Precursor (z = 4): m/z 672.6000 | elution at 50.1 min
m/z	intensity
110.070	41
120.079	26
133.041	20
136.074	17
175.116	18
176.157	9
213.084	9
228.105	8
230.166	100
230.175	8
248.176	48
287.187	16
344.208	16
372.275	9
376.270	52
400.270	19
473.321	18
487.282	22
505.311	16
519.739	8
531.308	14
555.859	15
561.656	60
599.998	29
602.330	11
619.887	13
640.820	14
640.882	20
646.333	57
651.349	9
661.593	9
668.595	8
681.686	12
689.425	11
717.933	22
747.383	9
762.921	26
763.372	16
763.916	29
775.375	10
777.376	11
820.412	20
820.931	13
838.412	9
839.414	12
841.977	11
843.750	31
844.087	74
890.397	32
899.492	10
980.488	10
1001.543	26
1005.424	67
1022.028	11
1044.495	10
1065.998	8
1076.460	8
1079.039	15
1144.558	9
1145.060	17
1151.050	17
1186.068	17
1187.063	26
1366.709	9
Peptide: [+229.1629]-GIMDEDDAC[+57.0215]GRQYTLK[+229.1629]K[+229.1629]
ID confidence: very high
Modified residues: a TMT 6/10/11-plex tag on the N-terminus, carbamidomethylation on C9, a TMT 6/10/11-plex tag on K16 and a TMT 6/10/11-plex tag on K17
Formula: C106[13C]12H194N27[15N]3O36S2
Mass error: -11.8 ppm
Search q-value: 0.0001
From protein: Junction plakoglobin (Jup, Q02257)
Position in protein: 41-57
Taxon: Mus musculus
Peak annotations:
110.070	41	unassigned
120.079	26	unassigned
133.041	20	C(cam) immonium
136.074	17	Y immonium
175.116	18	unassigned
176.157	9	unassigned
213.084	9	unassigned
228.105	8	unassigned
230.166	100	whole tag
230.175	8	unassigned
248.176	48	unassigned
287.187	16	b1
344.208	16	unassigned
372.275	9	a2
376.270	52	y1
400.270	19	b2
473.321	18	unassigned
487.282	22	unassigned
505.311	16	unassigned
519.739	8	unassigned
531.308	14	b3
555.859	15	y5++
561.656	60	y10+++
599.998	29	y11+++
602.330	11	unassigned
619.887	13	y6++
640.820	14	unassigned
640.882	20	unassigned
646.333	57	b4
651.349	9	unassigned
661.593	9	unassigned
668.595	8	unassigned
681.686	12	unassigned
689.425	11	y7-NH3++
717.933	22	y8-NH3++
747.383	9	a5
762.921	26	unassigned
763.372	16	y15+++
763.916	29	unassigned
775.375	10	b5
777.376	11	unassigned
820.412	20	unassigned
820.931	13	unassigned
838.412	9	unassigned
839.414	12	unassigned
841.977	11	y10++
843.750	31	unassigned
844.087	74	unassigned
890.397	32	b6
899.492	10	y11++
980.488	10	unassigned
1001.543	26	unassigned
1005.424	67	b7
1022.028	11	unassigned
1044.495	10	unassigned
1065.998	8	unassigned
1076.460	8	b8
1079.039	15	y14++
1144.558	9	y15++
1145.060	17	y15++ iso1
1151.050	17	unassigned
1186.068	17	unassigned
1187.063	26	unassigned
1366.709	9	unassigned

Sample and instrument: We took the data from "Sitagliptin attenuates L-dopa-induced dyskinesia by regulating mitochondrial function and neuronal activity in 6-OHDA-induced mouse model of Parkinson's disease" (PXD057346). Sample origin: Mus musculus. Digestion: trypsin. Fragmentation was carried out by HCD, with Orbitrap Exploris 240 as the instrument.